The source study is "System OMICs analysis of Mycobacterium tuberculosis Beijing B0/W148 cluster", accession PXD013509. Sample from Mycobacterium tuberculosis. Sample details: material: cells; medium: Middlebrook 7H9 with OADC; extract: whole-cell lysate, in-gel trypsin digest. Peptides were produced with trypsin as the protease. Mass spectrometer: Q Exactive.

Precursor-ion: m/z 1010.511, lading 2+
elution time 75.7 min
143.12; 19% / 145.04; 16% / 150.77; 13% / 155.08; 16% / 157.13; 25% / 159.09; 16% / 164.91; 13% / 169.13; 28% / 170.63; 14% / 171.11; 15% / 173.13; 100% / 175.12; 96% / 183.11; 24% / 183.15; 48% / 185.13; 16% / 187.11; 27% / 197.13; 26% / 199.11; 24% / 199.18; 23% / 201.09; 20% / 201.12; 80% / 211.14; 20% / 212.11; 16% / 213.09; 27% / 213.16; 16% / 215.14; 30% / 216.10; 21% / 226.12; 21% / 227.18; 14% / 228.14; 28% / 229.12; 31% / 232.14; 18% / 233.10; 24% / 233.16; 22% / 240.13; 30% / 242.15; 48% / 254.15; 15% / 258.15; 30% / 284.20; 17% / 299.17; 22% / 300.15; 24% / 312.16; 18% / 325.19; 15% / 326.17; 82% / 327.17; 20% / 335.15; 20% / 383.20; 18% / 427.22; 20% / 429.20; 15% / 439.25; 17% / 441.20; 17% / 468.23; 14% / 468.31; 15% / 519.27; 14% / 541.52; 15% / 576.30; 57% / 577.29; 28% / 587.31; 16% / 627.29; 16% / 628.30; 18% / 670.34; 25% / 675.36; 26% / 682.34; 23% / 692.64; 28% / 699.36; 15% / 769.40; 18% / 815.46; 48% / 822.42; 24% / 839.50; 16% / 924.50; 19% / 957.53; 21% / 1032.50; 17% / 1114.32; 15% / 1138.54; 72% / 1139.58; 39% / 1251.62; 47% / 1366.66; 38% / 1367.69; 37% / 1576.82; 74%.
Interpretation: TVGADPLDIQSTFVGAIC(cam)R
Probability correct: 99%
Elemental formula: C87H142N24O29S; Matched intensity: 40%; Backbone bonds with an ion: 11 of 18; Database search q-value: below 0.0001; Observed mass: 2019.007 Da; Residues whose order the peaks leave open: T1-V2, A4-D5, P6-L7, D8-I9, Q10-T12, A16-I17
Ion assignments:
ion	m/z
a(2)	173.13
y(1)	175.12
b(2)-H2O	183.11
b(2)	201.12
int VGA	228.14
b(3)-H2O	240.13
int GAI	242.15
b(3)	258.15
int DPL	326.17
y(2)	335.15
int PLDI	439.25
int DPLD	441.20
y(4)	519.27
y(5)	576.30
y(6)	675.36
y(7)	822.42
y(10)	1138.54
y(12)	1366.66
y(14)	1576.82